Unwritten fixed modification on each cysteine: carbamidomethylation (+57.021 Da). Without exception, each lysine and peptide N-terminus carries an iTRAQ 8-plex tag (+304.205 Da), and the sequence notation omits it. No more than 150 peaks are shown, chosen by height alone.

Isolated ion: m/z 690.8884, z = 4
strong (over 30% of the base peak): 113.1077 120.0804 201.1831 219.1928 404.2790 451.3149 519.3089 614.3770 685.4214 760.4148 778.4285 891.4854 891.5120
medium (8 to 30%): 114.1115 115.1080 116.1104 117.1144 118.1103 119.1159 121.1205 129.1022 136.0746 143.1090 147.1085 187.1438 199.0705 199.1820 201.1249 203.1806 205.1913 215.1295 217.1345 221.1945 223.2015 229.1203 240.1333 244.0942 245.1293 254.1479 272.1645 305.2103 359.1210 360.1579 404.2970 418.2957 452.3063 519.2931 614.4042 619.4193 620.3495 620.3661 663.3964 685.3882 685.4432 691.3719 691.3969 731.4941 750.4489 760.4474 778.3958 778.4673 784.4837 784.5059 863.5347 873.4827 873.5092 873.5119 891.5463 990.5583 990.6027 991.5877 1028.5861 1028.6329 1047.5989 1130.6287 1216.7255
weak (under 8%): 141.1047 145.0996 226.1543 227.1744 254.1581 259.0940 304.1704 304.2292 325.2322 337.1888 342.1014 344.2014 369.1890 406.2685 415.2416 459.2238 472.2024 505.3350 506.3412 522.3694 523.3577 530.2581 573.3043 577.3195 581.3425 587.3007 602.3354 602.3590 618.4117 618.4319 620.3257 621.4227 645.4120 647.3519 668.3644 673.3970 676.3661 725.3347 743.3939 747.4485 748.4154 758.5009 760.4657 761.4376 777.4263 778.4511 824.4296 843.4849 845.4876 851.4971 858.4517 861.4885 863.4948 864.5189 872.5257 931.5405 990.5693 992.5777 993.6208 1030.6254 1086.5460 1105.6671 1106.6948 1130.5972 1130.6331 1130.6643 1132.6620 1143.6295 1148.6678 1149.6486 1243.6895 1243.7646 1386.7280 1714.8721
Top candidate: VDTASIVGTLIDQDPFVAYK
Confidence in the match: secure, 99%
Modified residues: only the fixed ones
Chemical formula: C112[13C]14H202N28[15N]2O38
Theoretical neutral mass: 2759.5207 Da
Precursor error: +1.4 ppm
Intensity explained: 41%
Backbone bonds with an ion: 15 of 19
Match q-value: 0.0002
What each peak is: y1 (451.3149), y2 (614.3770), y3 (685.4214), y4 (784.4837), y5 (931.5405), y6 (1028.5861), y7 (1143.6295), y9 (1386.7280), b1 (404.2790), b2 (519.3089), b3 (620.3495), b5 (778.4285), b6 (891.5120), b7 (990.5693), b8 (1047.5989), b3-H2O (602.3354), b5-H2O (760.4148), b6-H2O (873.5092), b9-H2O (1130.6331), internal-DQD (359.1210), internal-DPFV (459.2238), internal-IDQD (472.2024), Y immonium (136.0746), tag ion (305.2103), reporter (113.1077), reporter (114.1115), reporter (115.1080), reporter (116.1104), reporter (117.1144), reporter (118.1103), reporter (119.1159), reporter (121.1205)

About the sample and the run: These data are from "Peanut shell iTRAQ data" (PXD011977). Taxon: Arachis hypogaea. Digestion enzyme: trypsin. These spectra were measured on TripleTOF 5600.